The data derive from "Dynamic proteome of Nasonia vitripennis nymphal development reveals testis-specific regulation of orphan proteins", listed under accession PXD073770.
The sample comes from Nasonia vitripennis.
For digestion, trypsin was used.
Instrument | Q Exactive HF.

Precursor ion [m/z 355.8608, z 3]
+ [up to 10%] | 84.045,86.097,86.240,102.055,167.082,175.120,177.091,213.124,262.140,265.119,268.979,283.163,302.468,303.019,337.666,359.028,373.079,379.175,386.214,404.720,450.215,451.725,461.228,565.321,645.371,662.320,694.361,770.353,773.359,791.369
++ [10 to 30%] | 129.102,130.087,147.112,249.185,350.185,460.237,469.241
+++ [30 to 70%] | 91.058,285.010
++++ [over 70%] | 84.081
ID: KEYNRIDK (prob. 0.99)
Chemical formula: C46H76N14O15; Calculated mass: 1064.5615 Da; Precursor mass error: -0.8 ppm; Intensity explained: 55%; Bonds covered: 5 of 7; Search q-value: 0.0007; Protein match: Serine/threonine-protein phosphatase 4 regulatory subunit 2 (A0A7M7GIS0); Order not fixed by the main ion series: N4-I6
Annotation: 147.112 [y1]; 262.140 [y2]; 645.371 [y5]; 404.720 [y6(2+)]; 469.241 [y7(2+)]; 460.237 [b7(2+)]; 129.102 [y1-H2O]; 130.087 [y1-NH3]; 337.666 [b5-NH3(2+)]; 451.725 [b7-NH3(2+)]; 350.185 [parent-NH3(3+)]; 84.045 [immonium E-H2O]; 84.081 [immonium K-NH3]; 86.097 [immonium L/I]; 102.055 [immonium E]